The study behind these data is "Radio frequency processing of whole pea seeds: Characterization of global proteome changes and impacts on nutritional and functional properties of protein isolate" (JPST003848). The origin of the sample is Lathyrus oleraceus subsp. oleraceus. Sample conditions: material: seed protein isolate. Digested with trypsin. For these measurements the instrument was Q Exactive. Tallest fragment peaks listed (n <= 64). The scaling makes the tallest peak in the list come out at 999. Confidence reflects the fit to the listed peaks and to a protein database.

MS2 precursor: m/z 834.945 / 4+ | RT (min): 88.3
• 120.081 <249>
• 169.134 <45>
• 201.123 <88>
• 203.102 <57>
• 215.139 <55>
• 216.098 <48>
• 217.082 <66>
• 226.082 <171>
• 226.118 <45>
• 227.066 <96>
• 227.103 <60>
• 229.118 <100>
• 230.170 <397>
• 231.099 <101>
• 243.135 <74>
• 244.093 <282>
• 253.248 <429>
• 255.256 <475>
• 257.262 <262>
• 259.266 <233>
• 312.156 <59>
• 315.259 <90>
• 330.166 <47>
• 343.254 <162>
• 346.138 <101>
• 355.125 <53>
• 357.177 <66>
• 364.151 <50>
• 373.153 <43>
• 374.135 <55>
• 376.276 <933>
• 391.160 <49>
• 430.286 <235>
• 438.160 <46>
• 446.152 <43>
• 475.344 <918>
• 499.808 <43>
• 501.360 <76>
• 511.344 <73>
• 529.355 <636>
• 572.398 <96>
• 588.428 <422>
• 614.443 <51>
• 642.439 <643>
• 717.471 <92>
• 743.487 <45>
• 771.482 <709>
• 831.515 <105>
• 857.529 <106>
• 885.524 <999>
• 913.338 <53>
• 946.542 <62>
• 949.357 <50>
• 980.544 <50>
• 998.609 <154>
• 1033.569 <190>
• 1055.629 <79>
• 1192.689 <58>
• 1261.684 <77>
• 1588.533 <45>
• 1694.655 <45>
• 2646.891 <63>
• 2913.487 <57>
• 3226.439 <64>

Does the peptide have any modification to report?
Yes, list a TMT 6/10/11-plex tag on the N-terminus and a TMT 6/10/11-plex tag on K26.

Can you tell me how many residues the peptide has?
Number of residues: 26.

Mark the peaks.
376.28 = y1, 475.34 = y2, 588.43 = y3, 717.47 = y4, 831.52 = y5, 946.54 = y6, 1033.57 = y7, 1261.68 = y9, 343.25 = b1, 430.29 = b2, 529.36 = b3, 642.44 = b4, 771.48 = b5, 885.52 = b6, 998.61 = b7, 1055.63 = b8, 511.34 = b3-18, 315.26 = a1, 501.36 = a3, 614.44 = a4, 743.49 = a5, 857.53 = a6, 201.12 = int LS, 203.10 = int TE-28, 215.14 = int TI, 216.10 = int EN-28, 217.08 = int DT, 226.08 = int EN-18, 229.12 = int ID, 231.10 = int TE, 243.14 = int IE, 244.09 = int EN, 312.16 = int DTI-18, 330.17 = int DTI, 346.14 = int FDT-18, 357.18 = int IEN, 364.15 = int FDT, 391.16 = int DQF, 446.15 = int SDNE, 120.08 = F immonium, 230.17 = tag ion

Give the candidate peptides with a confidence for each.
#1 [TMT6plex]-ISVIENIGATEDQFDTIDLSDNEIVK[TMT6plex] (99%)

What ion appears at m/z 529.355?
That peak, m/z 529.355, is b3: the first 3 residues (ISV), charge 1+.